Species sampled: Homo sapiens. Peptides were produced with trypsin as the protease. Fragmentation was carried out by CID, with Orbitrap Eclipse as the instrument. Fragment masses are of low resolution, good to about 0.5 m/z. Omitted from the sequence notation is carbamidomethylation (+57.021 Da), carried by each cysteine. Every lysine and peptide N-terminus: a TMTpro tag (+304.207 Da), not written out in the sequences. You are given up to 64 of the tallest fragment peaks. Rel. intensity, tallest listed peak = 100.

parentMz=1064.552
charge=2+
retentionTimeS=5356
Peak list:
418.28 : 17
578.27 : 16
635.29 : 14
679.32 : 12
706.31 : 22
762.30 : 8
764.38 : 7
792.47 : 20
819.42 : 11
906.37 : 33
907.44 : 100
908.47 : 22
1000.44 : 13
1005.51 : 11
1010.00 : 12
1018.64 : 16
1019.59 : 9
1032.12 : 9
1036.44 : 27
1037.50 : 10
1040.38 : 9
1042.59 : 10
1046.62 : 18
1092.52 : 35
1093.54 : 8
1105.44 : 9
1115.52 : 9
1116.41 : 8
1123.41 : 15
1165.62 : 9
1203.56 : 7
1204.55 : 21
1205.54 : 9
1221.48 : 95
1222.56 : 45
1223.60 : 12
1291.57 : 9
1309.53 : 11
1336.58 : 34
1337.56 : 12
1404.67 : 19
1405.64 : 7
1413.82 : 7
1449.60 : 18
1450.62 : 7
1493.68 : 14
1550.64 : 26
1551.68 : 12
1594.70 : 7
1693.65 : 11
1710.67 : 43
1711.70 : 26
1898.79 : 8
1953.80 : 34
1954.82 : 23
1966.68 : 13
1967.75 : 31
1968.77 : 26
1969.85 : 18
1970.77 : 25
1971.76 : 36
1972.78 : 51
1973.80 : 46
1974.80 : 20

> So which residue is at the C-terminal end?
R, that is, arginine.

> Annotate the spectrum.
| m/z | ion |
|---|---|
| 635.29 | y5 |
| 706.31 | y6 |
| 819.42 | y7 |
| 906.37 | y8 |
| 1005.51 | y9 |
| 1092.52 | y10 |
| 1221.48 | y11 |
| 1336.58 | y12 |
| 1449.60 | y13 |
| 1550.64 | y14 |
| 1710.67 | y15 |
| 418.28 | b1 |
| 578.27 | b2 |
| 679.32 | b3 |
| 792.47 | b4 |
| 907.44 | b5 |
| 1036.44 | b6 |
| 1123.41 | b7 |
| 1309.53 | b9 |
| 1493.68 | b11 |
| 1594.70 | b12 |
| 1953.80 | b15 |
| 1203.56 | y11-H2O |
| 1693.65 | y15-NH3 |
| 1105.44 | b7-H2O |
| 1291.57 | b9-H2O |
| 1404.67 | b10-H2O |
| 764.38 | a4 |
| 1204.55 | b8-H2O or y11-NH3 |
| 908.47 | b5 isotope |
| 1037.50 | b6 isotope |
| 1093.54 | y10 isotope |
| 1337.56 | y12 isotope |
| 1450.62 | y13 isotope |
| 1551.68 | y14 isotope |
| 1711.70 | y15 isotope |
| 1954.82 | b15 isotope |

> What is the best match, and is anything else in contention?
LCTLDESVSLATMIDR
How sure: 99%
Close rivals: none in contention

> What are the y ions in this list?
y5, y6, y7, y8, y9, y10, y11, y12, y13, y14 and y15.